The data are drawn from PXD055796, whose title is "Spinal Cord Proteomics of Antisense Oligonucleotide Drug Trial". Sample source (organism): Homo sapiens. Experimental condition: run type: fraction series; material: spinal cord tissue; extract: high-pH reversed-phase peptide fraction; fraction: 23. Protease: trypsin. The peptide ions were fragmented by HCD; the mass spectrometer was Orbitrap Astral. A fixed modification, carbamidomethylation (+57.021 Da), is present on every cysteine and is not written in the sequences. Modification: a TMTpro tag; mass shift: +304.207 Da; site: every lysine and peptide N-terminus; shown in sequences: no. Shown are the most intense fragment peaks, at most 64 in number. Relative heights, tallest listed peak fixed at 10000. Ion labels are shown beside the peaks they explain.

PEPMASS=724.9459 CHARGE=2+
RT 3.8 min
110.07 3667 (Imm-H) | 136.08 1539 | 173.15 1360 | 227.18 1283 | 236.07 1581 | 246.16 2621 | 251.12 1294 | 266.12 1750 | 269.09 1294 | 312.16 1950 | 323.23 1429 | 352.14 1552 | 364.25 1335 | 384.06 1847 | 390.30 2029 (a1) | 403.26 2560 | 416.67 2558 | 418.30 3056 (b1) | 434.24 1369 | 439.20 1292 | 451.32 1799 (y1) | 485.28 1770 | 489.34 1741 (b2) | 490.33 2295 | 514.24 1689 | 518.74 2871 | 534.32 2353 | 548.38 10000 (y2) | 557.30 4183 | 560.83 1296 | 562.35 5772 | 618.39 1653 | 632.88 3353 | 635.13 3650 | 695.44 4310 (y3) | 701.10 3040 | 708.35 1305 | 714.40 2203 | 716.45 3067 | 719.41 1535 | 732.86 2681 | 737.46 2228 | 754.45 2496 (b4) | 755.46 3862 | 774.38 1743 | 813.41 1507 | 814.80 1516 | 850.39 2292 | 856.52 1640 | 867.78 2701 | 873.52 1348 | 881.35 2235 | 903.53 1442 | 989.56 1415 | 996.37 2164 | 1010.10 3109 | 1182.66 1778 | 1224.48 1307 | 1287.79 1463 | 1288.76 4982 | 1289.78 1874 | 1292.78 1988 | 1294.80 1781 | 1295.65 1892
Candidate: LAQHFPK (95%)
Monoisotopic mass: 1447.8797 Da
Share of listed intensity explained: 20%
Bonds covered: 5 of 6
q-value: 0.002